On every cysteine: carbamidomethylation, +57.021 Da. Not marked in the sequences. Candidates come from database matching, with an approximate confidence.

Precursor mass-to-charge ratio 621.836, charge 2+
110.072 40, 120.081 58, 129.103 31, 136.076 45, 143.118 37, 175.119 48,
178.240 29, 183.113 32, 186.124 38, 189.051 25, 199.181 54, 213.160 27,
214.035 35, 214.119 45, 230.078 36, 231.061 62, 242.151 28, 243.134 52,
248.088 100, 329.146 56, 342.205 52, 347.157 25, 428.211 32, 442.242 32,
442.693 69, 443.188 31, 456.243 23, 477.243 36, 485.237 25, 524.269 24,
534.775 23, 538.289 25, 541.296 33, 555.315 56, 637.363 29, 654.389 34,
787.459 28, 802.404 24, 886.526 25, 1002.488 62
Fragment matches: [(248.088, "y2 +ND"), (347.157, "y3 +V"), (342.205, "b3 +LID"), (456.243, "b4 +N"), (555.315, "b5 +V"), (654.389, "b6 +V"), (230.078, "y2-H2O"), (231.061, "y2-NH3"), (329.146, "y3-H2O"), (538.289, "b5-NH3"), (637.363, "b6-NH3"), (199.181, "a2")]
Hits: {"LIDNVVLEVND": "almost certain"}
Calculated mass: 1241.6503 Da | Backbone bonds with an ion: 6 of 10 | Order not shown by the fragments: L1-D3, L7-E8, N10-D11

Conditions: The analysed material came from Moorella thermoacetica ATCC 39073. Sample conditions: strain: ATCC 39073. Enzyme: trypsin. Instrument and fragmentation method: Orbitrap Fusion Lumos, HCD.